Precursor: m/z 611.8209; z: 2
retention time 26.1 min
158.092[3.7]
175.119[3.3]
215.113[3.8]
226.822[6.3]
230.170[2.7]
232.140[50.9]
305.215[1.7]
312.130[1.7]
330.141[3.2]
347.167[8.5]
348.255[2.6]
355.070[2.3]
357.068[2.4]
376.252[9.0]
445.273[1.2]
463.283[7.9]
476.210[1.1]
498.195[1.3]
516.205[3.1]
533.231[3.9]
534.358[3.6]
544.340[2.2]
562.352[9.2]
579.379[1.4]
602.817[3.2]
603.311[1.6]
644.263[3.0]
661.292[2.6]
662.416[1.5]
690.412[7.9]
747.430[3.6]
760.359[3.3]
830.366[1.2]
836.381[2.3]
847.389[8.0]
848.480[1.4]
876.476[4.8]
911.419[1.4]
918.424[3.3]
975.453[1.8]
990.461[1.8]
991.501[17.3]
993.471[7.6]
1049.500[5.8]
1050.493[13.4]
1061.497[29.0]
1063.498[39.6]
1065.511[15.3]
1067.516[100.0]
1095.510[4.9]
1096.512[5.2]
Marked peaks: 175.119 y1 +R, 232.140 y2 +G, 347.167 y3 +D, 476.210 y4 +E, 533.231 y5 +G, 661.292 y6 +Q, 760.359 y7 +V, 847.389 y8 +S, 376.252 b1 +(+304.21)-A, 463.283 b2 +S, 562.352 b3 +V, 690.412 b4 +Q, 747.430 b5 +G, 876.476 b6 +E, 991.501 b7 +D, 158.092 y1-17, 215.113 y2-17, 330.141 y3-17, 516.205 y5-17, 644.263 y6-17, 830.366 y8-17, 445.273 b2-18, 544.340 b3-18, 348.255 a1, 534.358 a3, 662.416 a4, 848.480 a6, 602.817 p-18^2, 603.311 p-17^2, 305.215 intact tag
Candidates, best first: {"(+304.21)-ASVQGEDGR": "99%"}
Mods: a TMTpro tag on the N-terminus
Elemental formula: C43[13C]7H84N14[15N]2O19
Monoisotopic mass: 1221.6274 Da
Mass error: -0.1 ppm
Backbone bonds with an ion: 8 of 8
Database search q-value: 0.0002
Precursor neutral mass: 1221.627 Da

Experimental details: The protein sample was treated with trypsin for digestion. The experiment used Orbitrap Fusion Lumos as its mass spectrometer.